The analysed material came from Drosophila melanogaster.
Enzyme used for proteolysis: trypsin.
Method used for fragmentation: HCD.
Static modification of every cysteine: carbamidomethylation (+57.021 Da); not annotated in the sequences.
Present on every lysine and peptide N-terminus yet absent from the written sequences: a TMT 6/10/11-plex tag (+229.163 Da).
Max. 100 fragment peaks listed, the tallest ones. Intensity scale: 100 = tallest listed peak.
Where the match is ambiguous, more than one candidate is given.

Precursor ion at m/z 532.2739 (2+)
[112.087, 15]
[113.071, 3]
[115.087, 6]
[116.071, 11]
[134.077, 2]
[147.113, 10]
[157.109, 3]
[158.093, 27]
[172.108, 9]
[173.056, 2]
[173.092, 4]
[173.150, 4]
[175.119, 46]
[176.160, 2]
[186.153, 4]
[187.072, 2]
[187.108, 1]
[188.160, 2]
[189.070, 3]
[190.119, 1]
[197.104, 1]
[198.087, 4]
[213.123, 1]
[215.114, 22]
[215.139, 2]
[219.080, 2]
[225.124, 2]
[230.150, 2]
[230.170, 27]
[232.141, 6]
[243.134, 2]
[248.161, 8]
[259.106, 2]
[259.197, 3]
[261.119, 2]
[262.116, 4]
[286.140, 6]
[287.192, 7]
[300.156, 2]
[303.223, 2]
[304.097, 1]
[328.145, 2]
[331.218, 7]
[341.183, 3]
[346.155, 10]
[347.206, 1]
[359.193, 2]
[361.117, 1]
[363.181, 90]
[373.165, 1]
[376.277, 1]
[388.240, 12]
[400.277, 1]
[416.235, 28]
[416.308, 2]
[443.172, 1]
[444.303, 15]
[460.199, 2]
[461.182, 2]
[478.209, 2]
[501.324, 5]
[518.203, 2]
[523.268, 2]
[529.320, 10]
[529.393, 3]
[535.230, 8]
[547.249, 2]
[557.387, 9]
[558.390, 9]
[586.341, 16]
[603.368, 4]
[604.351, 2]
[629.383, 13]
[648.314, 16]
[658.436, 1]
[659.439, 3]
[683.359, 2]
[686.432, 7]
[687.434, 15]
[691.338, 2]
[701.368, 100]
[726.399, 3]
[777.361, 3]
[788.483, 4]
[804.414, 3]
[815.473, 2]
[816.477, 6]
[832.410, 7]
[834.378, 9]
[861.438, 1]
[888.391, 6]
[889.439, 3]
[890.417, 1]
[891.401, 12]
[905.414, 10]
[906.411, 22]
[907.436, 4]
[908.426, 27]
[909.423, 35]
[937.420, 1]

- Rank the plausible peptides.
  GELGDMGR
Posterior probability: 99%
Other contenders: none

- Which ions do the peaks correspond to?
  112.09	imm(R-NH3)
157.11	y1-H2O
158.09	y1-NH3
173.06	GD internal
175.12	y1
189.07	MG internal
215.11	y2-NH3
215.14	EL-CO internal
225.12	EL-H2O internal
230.17	intact tag
232.14	y2
243.13	EL internal
259.20	a1
286.14	LGD internal
287.19	b1
300.16	ELG internal
304.10	GDM internal
346.16	y3-NH3
361.12	GDMG internal
363.18	y3
388.24	a2
416.24	b2
460.20	y4-H2O
461.18	y4-NH3
478.21	y4
501.32	a3
518.20	y5-NH3
523.27	precursor-H2O²⁺
529.32	b3
535.23	y5
586.34	b4
648.31	y6
683.36	b5-H2O
701.37	b5
777.36	y7
804.41	a6
832.41	b6

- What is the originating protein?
  Viking, isoform A (vkg, Q9VMV5), residues 1330 to 1337.

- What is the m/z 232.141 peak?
  The annotation at m/z 232.141 is y2, which stands for the last 2 residues (GR), charge 1+.